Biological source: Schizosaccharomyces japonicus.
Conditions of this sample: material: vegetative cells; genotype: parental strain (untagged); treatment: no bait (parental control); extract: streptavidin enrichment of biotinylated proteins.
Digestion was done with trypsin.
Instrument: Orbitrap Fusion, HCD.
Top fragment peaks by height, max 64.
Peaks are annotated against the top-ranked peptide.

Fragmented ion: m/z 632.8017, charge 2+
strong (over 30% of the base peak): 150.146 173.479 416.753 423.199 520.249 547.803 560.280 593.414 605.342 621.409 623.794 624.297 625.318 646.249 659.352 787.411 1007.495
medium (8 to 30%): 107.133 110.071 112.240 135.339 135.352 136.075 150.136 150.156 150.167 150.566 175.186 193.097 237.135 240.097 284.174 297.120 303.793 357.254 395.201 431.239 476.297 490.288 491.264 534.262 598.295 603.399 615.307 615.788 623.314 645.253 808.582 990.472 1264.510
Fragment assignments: y2 (284.17), y3 (431.24), y4 (560.28), y5 (659.35), y6 (787.41), y8 (1007.50), y8-NH3 (990.47), b2-H2O (240.10), b3-H2O (297.12), p-H2O++ (623.79), p-NH3++ (624.30), immonium H (110.07), immonium Y (136.08)
ID: EQGYQVEFHK (firm)
Mods: none
Theoretical neutral mass: 1263.5884 Da
Intensity explained: 27%
Cleavages seen: 6 of 9
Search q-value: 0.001
Protein match: phosphoglycerate dehydrogenase (ser3, B6K248)